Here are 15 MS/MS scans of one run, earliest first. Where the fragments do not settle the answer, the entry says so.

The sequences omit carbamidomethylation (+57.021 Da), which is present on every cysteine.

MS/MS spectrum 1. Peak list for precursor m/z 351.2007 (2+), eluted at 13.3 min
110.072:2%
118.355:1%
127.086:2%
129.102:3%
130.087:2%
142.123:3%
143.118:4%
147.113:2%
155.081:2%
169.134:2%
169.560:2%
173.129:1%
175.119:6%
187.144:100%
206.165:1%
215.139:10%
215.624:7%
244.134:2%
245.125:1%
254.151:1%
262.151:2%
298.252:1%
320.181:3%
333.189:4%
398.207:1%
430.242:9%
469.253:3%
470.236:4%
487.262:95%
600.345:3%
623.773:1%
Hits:
  TIGPASR (99%)
PTMs: none
Calculated mass: 700.3868 Da
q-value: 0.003
Assigned peaks: a2 at 187.144 | y5 at 487.262 | b2 at 215.139 | y4 at 430.242 | y4^2+ at 215.624 | y1 at 175.119 | y5-NH3 at 470.236 | y3 at 333.189 | y5-H2O at 469.253 | y6 at 600.345 | int(GP-CO) at 127.086 | int(GP) at 155.081 | y5^2+ at 244.134 | y2 at 262.151 | y2-NH3 at 245.125 | b3-H2O at 254.151

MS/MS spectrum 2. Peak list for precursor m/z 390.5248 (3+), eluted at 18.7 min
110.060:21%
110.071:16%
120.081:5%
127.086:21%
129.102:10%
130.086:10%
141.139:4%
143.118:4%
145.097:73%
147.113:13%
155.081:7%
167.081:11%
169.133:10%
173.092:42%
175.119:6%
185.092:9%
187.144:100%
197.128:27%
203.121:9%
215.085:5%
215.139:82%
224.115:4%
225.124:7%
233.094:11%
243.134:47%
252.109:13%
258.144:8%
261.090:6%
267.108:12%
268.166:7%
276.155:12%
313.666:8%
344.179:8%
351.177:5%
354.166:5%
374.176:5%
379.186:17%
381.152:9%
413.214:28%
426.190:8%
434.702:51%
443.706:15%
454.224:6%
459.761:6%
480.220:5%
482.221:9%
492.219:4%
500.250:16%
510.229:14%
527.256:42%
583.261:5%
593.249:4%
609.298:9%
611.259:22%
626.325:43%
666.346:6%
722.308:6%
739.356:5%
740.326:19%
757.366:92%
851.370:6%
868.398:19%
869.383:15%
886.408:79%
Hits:
  ATLE[Dehydrated]M[Oxidation]VNHEK (80%)
  AT[Dehydrated]LEM[Oxidation]VNHEK (5%)
Assigned peaks under the best match: a2 at 145.097 | y5 at 626.325 | y4 at 527.256 | b2 at 173.092 | y3 at 413.214 | b7-NH3 at 740.326 | Imm-H at 110.071 | y4-NH3 at 510.229 | y1 at 147.113 | y2 at 276.155 | y1-H2O at 129.102 | y1-NH3 at 130.086 | int(NHE) at 381.152 | y5-NH3 at 609.298 | y2-H2O at 258.144 | y5^2+ at 313.666 | b2-H2O at 155.081 | b3-H2O at 268.166 | int(VNHE) at 480.220 | int(VNH) at 351.177

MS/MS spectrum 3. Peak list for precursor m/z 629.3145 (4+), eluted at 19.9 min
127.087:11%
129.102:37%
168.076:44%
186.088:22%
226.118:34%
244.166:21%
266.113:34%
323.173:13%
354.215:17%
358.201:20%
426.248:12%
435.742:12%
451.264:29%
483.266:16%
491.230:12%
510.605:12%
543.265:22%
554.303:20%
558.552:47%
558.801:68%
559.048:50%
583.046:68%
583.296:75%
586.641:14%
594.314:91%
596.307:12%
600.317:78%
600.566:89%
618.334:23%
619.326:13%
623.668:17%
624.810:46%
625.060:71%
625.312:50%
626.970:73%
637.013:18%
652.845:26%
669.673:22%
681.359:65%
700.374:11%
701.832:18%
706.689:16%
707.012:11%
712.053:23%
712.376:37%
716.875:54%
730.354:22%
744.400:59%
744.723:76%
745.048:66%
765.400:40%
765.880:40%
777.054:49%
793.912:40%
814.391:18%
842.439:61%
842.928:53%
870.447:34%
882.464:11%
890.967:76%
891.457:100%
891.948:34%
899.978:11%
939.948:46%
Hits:
  QGPPQKPPGPAGPTRQAS[Phospho]QAGPGPR (80%)
  QGPPQKPPGPAGPT[Phospho]RQASQAGPGPR (15%)
Assigned peaks under the best match: y19-H3PO4^2+ at 890.967 | y23^4+ iso1 at 583.296 | y19^3+ at 626.970 | p-NH3^4+ at 625.060 | y23^4+ at 583.046 | y14-H3PO4^2+ at 681.359 | y18-H3PO4^2+ at 842.439 | y15-H3PO4^2+ at 716.875 | p-NH3^4+ iso1 at 625.312 | y23^3+ at 777.054 | y19^2+ at 939.948 | p-H2O^4+ at 624.810 | b2-H2O at 168.076 | y16-H3PO4^2+ at 765.400 | y17-H3PO4^2+ at 793.912 | b3-NH3 at 266.113 | int(PQ) at 226.118 | b9-NH3 at 870.447 | int(PPQK) at 451.264 | y13-H3PO4^2+ at 652.845 | b6-H2O at 618.334 | y20^3+ at 669.673 | b2 at 186.088 | y16^3+ at 543.265 | y14^2+ at 730.354 | y6 at 554.303 | b7-H2O^2+ at 358.201 | y16^2+ at 814.391 | y13^2+ at 701.832 | int(PQK) at 354.215 | y5 at 483.266 | int(PPQ) at 323.173 | b6-NH3 at 619.326 | y4 at 426.248 | b13-H2O^2+ at 596.307 | b5-NH3 at 491.230

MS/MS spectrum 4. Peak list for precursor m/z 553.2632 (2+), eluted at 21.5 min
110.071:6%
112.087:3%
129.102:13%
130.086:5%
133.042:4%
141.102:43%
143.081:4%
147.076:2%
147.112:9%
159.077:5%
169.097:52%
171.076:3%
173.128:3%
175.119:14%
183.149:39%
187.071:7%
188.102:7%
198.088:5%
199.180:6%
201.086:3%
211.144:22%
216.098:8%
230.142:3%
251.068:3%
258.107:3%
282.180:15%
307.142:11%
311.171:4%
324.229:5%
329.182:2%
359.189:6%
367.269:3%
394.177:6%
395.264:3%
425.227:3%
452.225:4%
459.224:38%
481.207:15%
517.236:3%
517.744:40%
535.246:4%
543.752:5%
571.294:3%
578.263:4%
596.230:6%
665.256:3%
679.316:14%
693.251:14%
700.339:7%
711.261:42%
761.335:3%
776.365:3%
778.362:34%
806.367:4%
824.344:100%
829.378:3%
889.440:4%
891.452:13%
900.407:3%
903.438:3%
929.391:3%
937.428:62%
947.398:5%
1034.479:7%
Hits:
  APILS[Formyl]DSSCK (90%)
PTMs: formylation on S5
Calculated mass: 1104.5121 Da
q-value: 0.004
Assigned peaks: y7 at 824.344 | y8 at 937.428 | b2 at 169.097 | a2 at 141.102 | y6 at 711.261 | y9^2+ at 517.744 | int(PI-CO) at 183.149 | int(PI) at 211.144 | y4 at 481.207 | b3 at 282.180 | y6-H2O at 693.251 | y1-H2O at 129.102 | y2 at 307.142 | y1 at 147.112 | y9 at 1034.479 | y5 at 596.230 | y3 at 394.177 | y1-NH3 at 130.086 | int(PIL) at 324.229 | Imm-C(cam) at 133.042 | b4 at 395.264 | a4 at 367.269

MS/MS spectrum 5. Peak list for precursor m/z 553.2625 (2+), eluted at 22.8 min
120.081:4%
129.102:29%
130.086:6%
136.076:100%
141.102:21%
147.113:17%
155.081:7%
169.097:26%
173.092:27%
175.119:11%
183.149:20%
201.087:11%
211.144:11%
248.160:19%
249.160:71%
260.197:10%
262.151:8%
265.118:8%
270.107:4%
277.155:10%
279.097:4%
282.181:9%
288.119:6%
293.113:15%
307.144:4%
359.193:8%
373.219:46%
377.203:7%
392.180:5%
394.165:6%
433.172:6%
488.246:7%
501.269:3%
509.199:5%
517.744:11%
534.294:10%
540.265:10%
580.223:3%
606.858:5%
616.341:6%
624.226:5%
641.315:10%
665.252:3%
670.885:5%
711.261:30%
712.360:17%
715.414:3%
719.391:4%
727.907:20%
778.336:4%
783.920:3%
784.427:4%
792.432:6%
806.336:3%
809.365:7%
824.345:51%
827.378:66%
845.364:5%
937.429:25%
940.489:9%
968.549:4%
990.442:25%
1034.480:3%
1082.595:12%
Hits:
  APILSDS[Formyl]SCK (45%)
  APILSDSS[Formyl]CK (45%)
Assigned peaks under the best match: y7 at 824.345 | y6 at 711.261 | y1-H2O at 129.102 | b2 at 169.097 | y8 at 937.429 | a2 at 141.102 | y1 at 147.113 | y9^2+ at 517.744 | int(PILSDS[Formyl]) at 641.315 | b3 at 282.181 | y1-NH3 at 130.086 | y5 at 624.226 | y4 at 509.199 | y2 at 307.144 | y9 at 1034.480 | y7-H2O at 806.336

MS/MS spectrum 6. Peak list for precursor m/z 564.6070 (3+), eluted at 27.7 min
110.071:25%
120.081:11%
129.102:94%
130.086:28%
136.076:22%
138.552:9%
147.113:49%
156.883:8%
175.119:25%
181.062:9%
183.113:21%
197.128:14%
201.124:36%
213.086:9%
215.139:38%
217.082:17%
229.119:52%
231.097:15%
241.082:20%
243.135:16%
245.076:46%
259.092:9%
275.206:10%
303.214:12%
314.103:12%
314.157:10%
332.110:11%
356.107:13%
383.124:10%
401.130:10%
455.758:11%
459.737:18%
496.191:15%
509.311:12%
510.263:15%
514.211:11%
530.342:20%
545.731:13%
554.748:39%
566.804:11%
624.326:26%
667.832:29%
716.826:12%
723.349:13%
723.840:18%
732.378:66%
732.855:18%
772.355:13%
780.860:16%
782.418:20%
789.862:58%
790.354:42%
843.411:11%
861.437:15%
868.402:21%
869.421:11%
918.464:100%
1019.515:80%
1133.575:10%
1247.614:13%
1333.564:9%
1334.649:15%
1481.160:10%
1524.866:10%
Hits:
  IDESS[Formyl]LTGESDQVRK (80%)
  IDES[Formyl]SLTGESDQVRK (5%)
Assigned peaks under the best match: y8 at 918.464 | y1-H2O at 129.102 | y9 at 1019.515 | y14^2+ at 789.862 | b2 at 229.119 | y1 at 147.113 | int(DE) at 245.076 | int(LT) at 215.139 | a2 at 201.124 | y12^2+ at 667.832 | y1-NH3 at 130.086 | y4 at 530.342 | y13-NH3^2+ at 723.840 | y8^2+ at 459.737 | int(ES) at 217.082 | y14-H2O^2+ at 780.860 | y7 at 861.437 | y9^2+ at 510.263 | y12 at 1334.649 | int(LT-H2O) at 197.128 | y13-H2O^2+ at 723.349 | y11 at 1247.614 | y2 at 303.214 | y10^2+ at 566.804 | int(DES) at 332.110

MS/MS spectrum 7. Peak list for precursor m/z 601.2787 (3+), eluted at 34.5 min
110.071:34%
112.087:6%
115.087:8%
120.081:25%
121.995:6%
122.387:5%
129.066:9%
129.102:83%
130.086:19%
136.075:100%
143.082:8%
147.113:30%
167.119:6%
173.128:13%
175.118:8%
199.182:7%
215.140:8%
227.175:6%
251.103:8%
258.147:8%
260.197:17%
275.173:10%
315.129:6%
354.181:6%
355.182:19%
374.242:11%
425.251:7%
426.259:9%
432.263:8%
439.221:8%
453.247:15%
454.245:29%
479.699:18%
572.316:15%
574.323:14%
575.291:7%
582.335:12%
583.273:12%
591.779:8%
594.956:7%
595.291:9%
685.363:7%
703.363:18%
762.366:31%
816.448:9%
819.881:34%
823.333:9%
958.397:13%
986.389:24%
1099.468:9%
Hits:
  YDTDRS[Formyl]GYIEANELK (55%)
  YDT[Formyl]DRSGYIEANELK (30%)
Assigned peaks under the best match: Imm-Y at 136.075 | y1-H2O at 129.102 | y14^2+ at 819.881 | y13^2+ at 762.366 | y1 at 147.113 | b8 at 986.389 | y1-NH3 at 130.086 | y6 at 703.363 | y2 at 260.197 | y5 at 574.323 | a8 at 958.397 | b7 at 823.333 | b9 at 1099.468 | y7 at 816.448 | a2 at 251.103 | y6-H2O at 685.363 | Imm-R-NH3 at 112.087 | int(EAN) at 315.129

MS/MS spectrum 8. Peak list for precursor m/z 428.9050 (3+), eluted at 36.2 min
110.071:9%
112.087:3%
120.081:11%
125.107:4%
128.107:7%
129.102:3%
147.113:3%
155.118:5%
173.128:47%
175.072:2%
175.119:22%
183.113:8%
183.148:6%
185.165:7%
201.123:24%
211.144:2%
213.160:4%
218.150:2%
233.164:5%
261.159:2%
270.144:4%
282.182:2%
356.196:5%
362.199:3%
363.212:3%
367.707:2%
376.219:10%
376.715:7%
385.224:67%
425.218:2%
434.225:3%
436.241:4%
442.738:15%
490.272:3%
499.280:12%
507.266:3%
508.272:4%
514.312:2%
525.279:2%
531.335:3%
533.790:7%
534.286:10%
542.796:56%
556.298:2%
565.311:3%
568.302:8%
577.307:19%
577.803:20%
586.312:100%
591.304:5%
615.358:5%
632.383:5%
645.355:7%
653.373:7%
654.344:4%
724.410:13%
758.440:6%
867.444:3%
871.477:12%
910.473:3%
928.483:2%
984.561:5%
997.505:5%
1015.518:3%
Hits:
  LSSLDHTSIRR (99%)
PTMs: none
Calculated mass: 1283.6946 Da
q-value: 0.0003
Assigned peaks: y10^2+ at 586.312 | y6^2+ at 385.224 | y9^2+ at 542.796 | a2 at 173.128 | b2 at 201.123 | y1 at 175.119 | y10-NH3^2+ at 577.803 | y10-H2O^2+ at 577.307 | y7^2+ at 442.738 | y8^2+ at 499.280 | y6-H2O^2+ at 376.219 | y9-NH3^2+ at 534.286 | Imm-H at 110.071 | b2-H2O at 183.113 | y9-H2O^2+ at 533.790 | y6-NH3^2+ at 376.715 | y5-NH3 at 615.358 | y5 at 632.383 | b3-H2O at 270.144 | Imm-R-NH3 at 112.087 | y9^3+ at 362.199 | y7-NH3^2+ at 434.225 | y7-NH3 at 867.444 | y4 at 531.335 | y8-H2O^2+ at 490.272 | int(SS) at 175.072 | y4-NH3 at 514.312

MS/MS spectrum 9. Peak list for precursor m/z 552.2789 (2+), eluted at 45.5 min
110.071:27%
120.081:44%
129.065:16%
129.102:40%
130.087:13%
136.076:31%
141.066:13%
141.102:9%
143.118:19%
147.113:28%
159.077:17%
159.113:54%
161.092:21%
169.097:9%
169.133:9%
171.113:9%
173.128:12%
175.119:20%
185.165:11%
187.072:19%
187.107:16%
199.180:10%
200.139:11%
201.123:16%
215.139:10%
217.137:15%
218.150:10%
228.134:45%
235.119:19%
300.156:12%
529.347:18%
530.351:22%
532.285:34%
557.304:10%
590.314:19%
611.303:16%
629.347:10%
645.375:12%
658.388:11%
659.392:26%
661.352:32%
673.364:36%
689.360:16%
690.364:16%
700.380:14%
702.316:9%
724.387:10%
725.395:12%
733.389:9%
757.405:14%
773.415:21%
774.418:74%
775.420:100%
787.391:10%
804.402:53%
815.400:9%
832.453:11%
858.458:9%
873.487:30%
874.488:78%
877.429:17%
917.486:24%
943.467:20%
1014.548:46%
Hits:
  ADLMDRLQAA (99%)
PTMs: none
Calculated mass: 1102.5441 Da
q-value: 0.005
Assigned peaks: y7 at 804.402 | y6 at 673.364 | y8 at 917.486 | y2 at 161.092 | b8 at 943.467 | b2 at 187.072 | a2 at 159.077 | b3 at 300.156 | b7 at 815.400 | b6 at 702.316

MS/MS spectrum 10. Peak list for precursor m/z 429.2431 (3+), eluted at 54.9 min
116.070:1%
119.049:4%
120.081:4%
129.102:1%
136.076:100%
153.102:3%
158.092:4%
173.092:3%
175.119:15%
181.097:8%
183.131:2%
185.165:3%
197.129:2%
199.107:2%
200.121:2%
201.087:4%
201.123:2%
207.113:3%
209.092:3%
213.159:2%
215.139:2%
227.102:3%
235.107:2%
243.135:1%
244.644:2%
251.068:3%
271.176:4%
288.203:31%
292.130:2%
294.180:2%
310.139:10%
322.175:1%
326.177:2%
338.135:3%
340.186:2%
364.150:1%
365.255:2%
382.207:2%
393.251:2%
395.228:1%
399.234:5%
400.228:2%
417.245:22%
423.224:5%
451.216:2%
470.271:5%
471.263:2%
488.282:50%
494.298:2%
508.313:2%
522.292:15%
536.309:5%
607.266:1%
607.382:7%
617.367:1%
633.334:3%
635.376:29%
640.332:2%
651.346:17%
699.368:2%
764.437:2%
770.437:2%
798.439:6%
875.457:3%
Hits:
  VLT[Dehydrated]PELYAELR (70%)
  VLTPE[Dehydrated]LYAELR (15%)
Assigned peaks under the best match: Imm-Y at 136.076 | y4 at 488.282 | y2 at 288.203 | b6 at 635.376 | y3 at 417.245 | y5 at 651.346 | b5 at 522.292 | y1 at 175.119 | int(T[Dehydrated]PE) at 310.139 | int(T[Dehydrated]P) at 181.097 | a6 at 607.382 | b7 at 798.439 | int(LT[Dehydrated]PE) at 423.224 | y3-H2O at 399.234 | y4-H2O at 470.271 | y2-NH3 at 271.176 | int(AE) at 201.087 | y1-NH3 at 158.092 | int(PE-H2O) at 209.092 | int(PE) at 227.102 | int(YA-CO) at 207.113 | int(AE-CO) at 173.092 | a2 at 185.165 | y5-H2O at 633.334 | int(T[Dehydrated]P-CO) at 153.102 | y7-H2O at 875.457 | int(PE-CO) at 199.107 | int(LT[Dehydrated]P) at 294.180 | b4 at 393.251 | b2 at 213.159 | int(PEL) at 340.186 | int(LT[Dehydrated]) at 197.129 | y3-H2O^2+ at 200.121 | a5 at 494.298 | int(YA) at 235.107 | int(EL-CO) at 215.139 | y4^2+ at 244.644 | int(T[Dehydrated]PE-H2O) at 292.130 | y5^2+ at 326.177 | y6 at 764.437 | a4 at 365.255 | b6-H2O at 617.367 | int(PEL-H2O) at 322.175 | int(EL) at 243.135 | int(YAE) at 364.150

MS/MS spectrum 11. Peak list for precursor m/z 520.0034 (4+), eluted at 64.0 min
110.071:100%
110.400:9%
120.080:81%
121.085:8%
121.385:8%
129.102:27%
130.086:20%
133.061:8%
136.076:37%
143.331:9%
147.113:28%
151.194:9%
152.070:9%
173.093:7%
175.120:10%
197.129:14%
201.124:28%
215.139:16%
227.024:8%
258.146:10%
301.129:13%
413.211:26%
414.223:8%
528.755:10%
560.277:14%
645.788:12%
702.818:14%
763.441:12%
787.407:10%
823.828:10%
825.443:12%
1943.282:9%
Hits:
  HYLDFINH[Oxidation]YANLFHEK (35%)
Assigned peaks: Imm-H at 110.071 | Imm-F at 120.080 | Imm-Y at 136.076 | y1 at 147.113 | y1-H2O at 129.102 | y3 at 413.211 | y1-NH3 at 130.086 | y4 at 560.277 | b11^2+ at 702.818 | b2 at 301.129 | b10^2+ at 645.788 | b8^2+ at 528.755 | y2-H2O at 258.146 | y6 at 787.407 | Imm-F iso1 at 121.085

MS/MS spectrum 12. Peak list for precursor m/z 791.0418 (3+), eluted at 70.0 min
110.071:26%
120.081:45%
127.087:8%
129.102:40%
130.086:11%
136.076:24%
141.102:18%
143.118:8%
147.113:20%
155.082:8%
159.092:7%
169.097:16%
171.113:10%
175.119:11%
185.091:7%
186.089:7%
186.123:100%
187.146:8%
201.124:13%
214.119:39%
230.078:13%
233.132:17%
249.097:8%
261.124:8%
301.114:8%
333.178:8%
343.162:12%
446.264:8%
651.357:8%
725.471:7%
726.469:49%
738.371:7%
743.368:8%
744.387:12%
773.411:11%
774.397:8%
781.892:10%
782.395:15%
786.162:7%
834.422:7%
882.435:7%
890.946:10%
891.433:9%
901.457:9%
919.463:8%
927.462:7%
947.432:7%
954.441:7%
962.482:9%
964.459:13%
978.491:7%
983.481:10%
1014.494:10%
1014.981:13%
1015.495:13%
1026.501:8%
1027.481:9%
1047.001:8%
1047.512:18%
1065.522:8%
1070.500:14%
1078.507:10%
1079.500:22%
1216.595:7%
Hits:
  NVETM[Dioxidation]NYADIERTINELGEK (40%)
Assigned peaks: a2 at 186.123 | y1-H2O at 129.102 | b2 at 214.119 | Imm-Y at 136.076 | y18^2+ at 1079.500 | y1 at 147.113 | y18-H2O^2+ at 1070.500 | y16^2+ at 964.459 | y17^2+ at 1014.981 | y13^2+ at 744.387 | b3 at 343.162 | y1-NH3 at 130.086 | y3 at 333.178 | y4 at 446.264 | y11^2+ at 651.357

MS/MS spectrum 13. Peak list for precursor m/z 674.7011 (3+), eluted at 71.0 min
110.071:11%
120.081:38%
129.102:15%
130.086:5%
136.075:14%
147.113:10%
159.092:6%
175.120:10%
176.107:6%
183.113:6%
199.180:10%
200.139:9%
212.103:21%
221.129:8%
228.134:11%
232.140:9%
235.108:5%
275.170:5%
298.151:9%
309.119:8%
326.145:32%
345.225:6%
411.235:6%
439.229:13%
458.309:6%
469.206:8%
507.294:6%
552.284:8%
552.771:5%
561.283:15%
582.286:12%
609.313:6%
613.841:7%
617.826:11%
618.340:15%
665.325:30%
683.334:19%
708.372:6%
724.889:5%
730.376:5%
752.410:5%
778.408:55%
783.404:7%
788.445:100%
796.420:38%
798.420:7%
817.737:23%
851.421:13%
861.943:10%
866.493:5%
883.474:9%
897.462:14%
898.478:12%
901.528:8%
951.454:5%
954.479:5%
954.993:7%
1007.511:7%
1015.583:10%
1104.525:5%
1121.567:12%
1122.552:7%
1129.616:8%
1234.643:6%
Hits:
  TTHELTIPNNLIGCIIGR (99%)
PTMs: only the fixed ones
Calculated mass: 2021.0728 Da
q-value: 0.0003
Assigned peaks: y7 at 788.445 | b7-H2O at 778.408 | b7 at 796.420 | int(PNN) at 326.145 | b6-H2O at 665.325 | int(PN) at 212.103 | b6 at 683.334 | y5 at 618.340 | b10^2+ at 561.283 | int(IPNN) at 439.229 | b10 at 1121.567 | b5 at 582.286 | Imm-H at 110.071 | int(NL) at 228.134 | b11^2+ at 617.826 | y1 at 175.120 | y2 at 232.140 | int(NL-CO) at 200.139 | y8 at 901.528 | b4 at 469.206 | y10 at 1129.616 | b9 at 1007.511 | y11^2+ at 613.841 | b11 at 1234.643 | y3 at 345.225 | y4 at 458.309 | b11-NH3^2+ at 609.313 | b4^2+ at 235.108 | b10-NH3 at 1104.525 | b10-NH3^2+ at 552.771

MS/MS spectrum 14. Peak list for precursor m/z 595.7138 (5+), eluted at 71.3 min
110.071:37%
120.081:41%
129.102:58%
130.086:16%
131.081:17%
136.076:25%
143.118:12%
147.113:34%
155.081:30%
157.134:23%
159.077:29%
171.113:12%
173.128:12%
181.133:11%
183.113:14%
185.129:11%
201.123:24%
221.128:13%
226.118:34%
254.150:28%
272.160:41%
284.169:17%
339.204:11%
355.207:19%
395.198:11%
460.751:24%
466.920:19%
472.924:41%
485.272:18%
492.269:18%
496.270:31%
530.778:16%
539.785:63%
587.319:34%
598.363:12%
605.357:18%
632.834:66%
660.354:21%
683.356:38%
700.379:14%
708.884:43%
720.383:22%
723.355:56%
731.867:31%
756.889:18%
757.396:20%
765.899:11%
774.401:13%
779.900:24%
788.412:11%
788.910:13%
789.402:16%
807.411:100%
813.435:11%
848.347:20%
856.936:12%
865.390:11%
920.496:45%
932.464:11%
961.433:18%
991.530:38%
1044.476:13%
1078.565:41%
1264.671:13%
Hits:
  KVADALAN[Ammonia-loss]AAGHLDDLPGALSALSDLHAHK (65%)
Assigned peaks: y7 at 807.411 | y10^2+ at 539.785 | y1-H2O at 129.102 | b15^2+ at 723.355 | y8 at 920.496 | y14^2+ at 708.884 | int(ALS) at 272.160 | y14^3+ at 472.924 | y10 at 1078.565 | y9 at 991.530 | Imm-H at 110.071 | y11-H2O^2+ at 587.319 | y1 at 147.113 | int(PGA) at 226.118 | y9^2+ at 496.270 | int(PG) at 155.081 | int(SA) at 159.077 | int(ALS-H2O) at 254.150 | y8^2+ at 460.751 | b16^2+ at 779.900 | int(LS) at 201.123 | int(AL-CO) at 157.134 | y6 at 720.383 | y13^2+ at 660.354 | y3 at 355.207 | b5 at 485.272 | y5 at 605.357 | y4 at 492.269 | int(SA-CO) at 131.081 | y2 at 284.169 | y7-H2O at 789.402 | y10-H2O^2+ at 530.778 | y1-NH3 at 130.086 | y14-NH3^2+ at 700.379 | int(LS-H2O) at 183.113 | b18^2+ at 856.936 | b6 at 598.363 | int(VA) at 171.113 | int(LS-CO) at 173.128 | int(VA-CO) at 143.118 | int(LPGA) at 339.204 | y7-H2O^2+ at 395.198 | int(AL) at 185.129

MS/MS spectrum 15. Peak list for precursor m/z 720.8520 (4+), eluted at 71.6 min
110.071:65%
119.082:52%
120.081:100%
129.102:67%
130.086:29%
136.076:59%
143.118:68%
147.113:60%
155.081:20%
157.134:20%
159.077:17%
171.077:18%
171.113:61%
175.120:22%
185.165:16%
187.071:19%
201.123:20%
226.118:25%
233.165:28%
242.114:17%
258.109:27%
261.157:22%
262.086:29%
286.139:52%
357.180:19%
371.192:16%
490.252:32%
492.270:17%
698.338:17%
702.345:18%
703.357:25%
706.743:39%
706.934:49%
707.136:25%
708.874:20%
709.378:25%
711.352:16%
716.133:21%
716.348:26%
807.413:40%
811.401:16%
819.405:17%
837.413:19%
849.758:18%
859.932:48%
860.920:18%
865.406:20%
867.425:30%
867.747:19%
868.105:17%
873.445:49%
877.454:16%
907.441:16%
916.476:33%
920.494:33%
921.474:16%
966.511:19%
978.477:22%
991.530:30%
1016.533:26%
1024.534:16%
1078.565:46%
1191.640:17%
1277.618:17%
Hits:
  TCAYTNHTVLPEALERWPVSMFEK as its M+1 isotope (90%)
PTMs: only the fixed ones
Calculated mass: 2878.3782 Da
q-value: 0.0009
Assigned peaks: Imm-F at 120.081 | y1-H2O at 129.102 | Imm-H at 110.071 | y1 at 147.113 | Imm-Y at 136.076 | y22^3+ at 873.445 | y14^2+ at 859.932 | y15^2+ at 916.476 | b2 at 262.086 | y1-NH3 at 130.086 | p-NH3^4+ at 716.348 | y17^2+ at 1016.533 | y7 at 837.413 | y21^3+ at 849.758 | y7-H2O at 819.405 | y11^2+ at 711.352 | y13^2+ at 811.401

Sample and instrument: The study's record names Homo sapiens and Mus musculus. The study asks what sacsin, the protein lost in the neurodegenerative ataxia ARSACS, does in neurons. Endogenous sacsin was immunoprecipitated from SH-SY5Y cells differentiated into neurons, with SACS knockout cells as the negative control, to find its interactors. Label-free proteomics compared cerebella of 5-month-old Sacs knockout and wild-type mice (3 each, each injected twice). Recorded for this sample: strain: C57BL/6; material: cerebellum; genotype: Sacs knockout; extract: whole tissue lysate (8 M urea); method: Orbitrap Exploris 480. The digesting enzyme was trypsin. For these spectra the fragmentation method was HCD.